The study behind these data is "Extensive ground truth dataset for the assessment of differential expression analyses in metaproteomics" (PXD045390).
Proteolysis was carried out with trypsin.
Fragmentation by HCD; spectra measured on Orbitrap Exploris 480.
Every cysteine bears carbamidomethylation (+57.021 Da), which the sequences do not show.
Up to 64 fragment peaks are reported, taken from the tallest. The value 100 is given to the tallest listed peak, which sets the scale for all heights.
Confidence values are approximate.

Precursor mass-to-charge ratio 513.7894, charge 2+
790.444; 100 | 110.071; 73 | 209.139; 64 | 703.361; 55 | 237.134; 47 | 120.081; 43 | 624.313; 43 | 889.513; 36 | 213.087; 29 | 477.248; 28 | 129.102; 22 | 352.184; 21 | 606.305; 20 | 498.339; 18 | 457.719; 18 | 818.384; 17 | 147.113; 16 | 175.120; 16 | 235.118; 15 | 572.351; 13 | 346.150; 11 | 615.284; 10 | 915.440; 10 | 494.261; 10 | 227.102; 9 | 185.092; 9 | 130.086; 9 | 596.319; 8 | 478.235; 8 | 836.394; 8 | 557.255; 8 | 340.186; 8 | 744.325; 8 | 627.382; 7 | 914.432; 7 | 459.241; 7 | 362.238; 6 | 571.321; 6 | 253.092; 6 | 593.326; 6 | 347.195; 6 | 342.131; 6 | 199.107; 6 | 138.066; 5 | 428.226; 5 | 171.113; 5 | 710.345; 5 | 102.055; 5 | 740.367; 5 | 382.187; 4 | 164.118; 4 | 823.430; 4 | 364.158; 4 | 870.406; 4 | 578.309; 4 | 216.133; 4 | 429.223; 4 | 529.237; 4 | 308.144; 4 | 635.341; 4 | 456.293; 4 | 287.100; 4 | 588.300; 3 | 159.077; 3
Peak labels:
175.12,y1
498.34,y4
627.38,y5
790.44,y6
889.51,y7
237.13,b2
529.24,b4
382.19,b3-H2O
209.14,a2
340.19,int EPL
102.06,immonium E
110.07,immonium H
Best hit: HVYEPLIR
Estimated confidence: 0.50
Not ruled out: HVYEPIIR - 0.50
Neutral mass: 1025.564 Da
Likely co-fragmented peptide: HPELFPDPEDSKK, charge 3, m/z 513.59; its peaks: y1 147.11, b2 235.12, y3 362.24, b3 364.16, b4 477.25, y5 606.31, b5 624.31, y6 703.36, y7 818.38, b7 836.39, y8 915.44